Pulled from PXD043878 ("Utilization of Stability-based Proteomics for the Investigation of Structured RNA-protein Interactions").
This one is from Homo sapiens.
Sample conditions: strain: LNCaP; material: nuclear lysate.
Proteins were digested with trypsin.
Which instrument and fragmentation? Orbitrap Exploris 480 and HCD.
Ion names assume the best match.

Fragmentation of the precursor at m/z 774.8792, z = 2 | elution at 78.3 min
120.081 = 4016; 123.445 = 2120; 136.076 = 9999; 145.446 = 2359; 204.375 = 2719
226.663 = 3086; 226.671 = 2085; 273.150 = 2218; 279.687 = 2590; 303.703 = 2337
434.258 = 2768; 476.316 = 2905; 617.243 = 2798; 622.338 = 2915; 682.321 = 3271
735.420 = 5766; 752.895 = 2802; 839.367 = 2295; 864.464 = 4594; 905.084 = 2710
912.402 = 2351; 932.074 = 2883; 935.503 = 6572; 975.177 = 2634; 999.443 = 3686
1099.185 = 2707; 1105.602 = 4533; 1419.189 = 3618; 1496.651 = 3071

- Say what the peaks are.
  434.258	b1+
622.338	b3+
735.420	b4+
864.464	b5+
935.503	b6+
1105.602	b8+
136.076	Y immonium

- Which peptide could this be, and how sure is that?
  (+304.21)-ESTLEAIGYIC(+45.99) (prob. 99%)

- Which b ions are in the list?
  b1, b3, b4, b5, b6 and b8.

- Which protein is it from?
  Importin subunit beta-1 (KPNB1, Q14974), residues 148 to 158.

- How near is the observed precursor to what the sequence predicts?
  The error is -6.3 ppm relative to the theoretical m/z of 774.8841.